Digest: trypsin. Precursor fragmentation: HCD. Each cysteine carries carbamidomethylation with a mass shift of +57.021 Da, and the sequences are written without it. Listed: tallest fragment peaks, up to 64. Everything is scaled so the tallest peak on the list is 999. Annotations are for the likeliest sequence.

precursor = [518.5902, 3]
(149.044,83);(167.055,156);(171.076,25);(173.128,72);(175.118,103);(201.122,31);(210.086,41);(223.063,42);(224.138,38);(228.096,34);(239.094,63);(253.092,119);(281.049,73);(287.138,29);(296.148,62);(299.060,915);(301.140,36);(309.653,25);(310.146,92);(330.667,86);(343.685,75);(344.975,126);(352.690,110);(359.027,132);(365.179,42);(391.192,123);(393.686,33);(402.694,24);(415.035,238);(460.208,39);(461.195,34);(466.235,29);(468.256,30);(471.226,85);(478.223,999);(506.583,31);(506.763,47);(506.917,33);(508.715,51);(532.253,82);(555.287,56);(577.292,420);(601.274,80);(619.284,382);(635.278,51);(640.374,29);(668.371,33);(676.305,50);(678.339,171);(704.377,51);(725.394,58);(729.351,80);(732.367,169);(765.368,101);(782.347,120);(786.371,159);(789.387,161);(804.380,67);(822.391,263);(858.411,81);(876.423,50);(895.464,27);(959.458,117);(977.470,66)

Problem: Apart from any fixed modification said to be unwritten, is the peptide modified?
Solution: Yes, this peptide carries oxidation on M3.

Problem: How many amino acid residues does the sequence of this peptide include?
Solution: 14 amino acid residues.

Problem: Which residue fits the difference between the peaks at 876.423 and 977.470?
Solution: Gap: 101.047 | Match: threonine (T) | Residue mass: 101.048

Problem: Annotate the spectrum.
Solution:
* 173.128 = SI-CO internal
* 175.118 = y(1)
* 201.122 = SI internal
* 301.140 = b(5)-H2O^2+
* 310.146 = b(5)^2+
* 330.667 = y(6)-H2O^2+
* 391.192 = y(3)
* 402.694 = y(8)-H2O^2+
* 460.208 = y(4)-H2O
* 461.195 = y(4)-NH3
* 468.256 = b(4)-CH4SO
* 478.223 = y(4)
* 532.253 = b(4)
* 555.287 = b(5)-CH4SO
* 577.292 = y(5)
* 601.274 = b(5)-H2O
* 619.284 = b(5)
* 668.371 = b(6)-CH4SO
* 678.339 = y(6)
* 704.377 = a(6)
* 725.394 = b(7)-CH4SO
* 732.367 = b(6)
* 765.368 = y(7)
* 789.387 = b(7)
* 804.380 = y(8)-H2O
* 822.391 = y(8)
* 858.411 = b(8)-H2O
* 876.423 = b(8)
* 959.458 = b(9)-H2O
* 977.470 = b(9)

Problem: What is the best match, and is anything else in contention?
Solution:
1. IRM(+15.99)DSIGSTVSSER: very high

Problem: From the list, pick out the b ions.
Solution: b4, b5, b6, b7, b8 and b9.